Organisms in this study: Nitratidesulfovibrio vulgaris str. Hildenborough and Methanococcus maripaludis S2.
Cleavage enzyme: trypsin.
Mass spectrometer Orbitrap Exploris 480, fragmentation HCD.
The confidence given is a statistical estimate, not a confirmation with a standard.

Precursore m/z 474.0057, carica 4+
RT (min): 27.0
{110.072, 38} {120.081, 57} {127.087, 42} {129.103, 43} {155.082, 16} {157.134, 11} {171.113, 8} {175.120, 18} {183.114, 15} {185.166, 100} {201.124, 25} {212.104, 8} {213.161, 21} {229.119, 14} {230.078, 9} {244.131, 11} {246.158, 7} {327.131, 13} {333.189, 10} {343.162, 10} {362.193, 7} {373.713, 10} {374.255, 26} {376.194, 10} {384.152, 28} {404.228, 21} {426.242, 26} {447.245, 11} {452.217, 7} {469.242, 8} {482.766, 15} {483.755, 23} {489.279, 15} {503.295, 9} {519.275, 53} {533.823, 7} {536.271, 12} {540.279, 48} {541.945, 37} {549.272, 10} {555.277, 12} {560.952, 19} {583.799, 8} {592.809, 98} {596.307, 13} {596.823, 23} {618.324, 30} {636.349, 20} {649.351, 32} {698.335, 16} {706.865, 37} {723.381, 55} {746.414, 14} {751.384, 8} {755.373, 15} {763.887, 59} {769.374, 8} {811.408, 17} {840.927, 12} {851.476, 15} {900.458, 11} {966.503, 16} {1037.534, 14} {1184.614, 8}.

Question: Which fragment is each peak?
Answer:
175.120	y1 +R
246.158	y2 +A
374.255	y3 +K
489.279	y4 +D
636.349	y5 +F
723.381	y6 +S
362.193	y6 2+
851.476	y7 +K
426.242	y7 2+
966.503	y8 +D
483.755	y8 2+
1037.534	y9 +A
519.275	y9 2+
1184.614	y10 +F
592.809	y10 2+
649.351	y11 2+ +L
706.865	y12 2+ +D
763.887	y13 2+ +N
541.945	y14 3+ +P
840.927	y15 2+ +G
560.952	y15 3+
213.161	b2 +LV
596.307	b6
583.799	y10-H2O 2+
755.373	y13-NH3 2+
185.166	a2
127.087	internal GP-CO
155.082	internal GP
201.124	internal DL-CO
212.104	internal PN
229.119	internal DL
230.078	internal ND
244.131	internal DK
327.131	internal PND
343.162	internal NDL
384.152	internal GPND
120.081	immonium F

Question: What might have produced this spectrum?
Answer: LVGPNDLFADKSFDKAR
Reliability: 99%

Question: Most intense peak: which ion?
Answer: Ion: a2. m/z: 185.166. Corresponds to the first 2 residues (LV), charge 1+, minus CO.

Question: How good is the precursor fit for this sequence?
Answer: Expected m/z 474.0021; deviation +7.6 ppm.

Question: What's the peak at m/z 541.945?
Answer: Ion: y14 3+. m/z: 541.945. Corresponds to the last 14 residues (PNDLFADKSFDKAR), charge 3+.

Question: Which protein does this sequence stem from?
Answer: Fructose-1,6-bisphosphate aldolase/phosphatase (fbp, Q6M0F4, Methanococcus maripaludis), residues 304 to 320.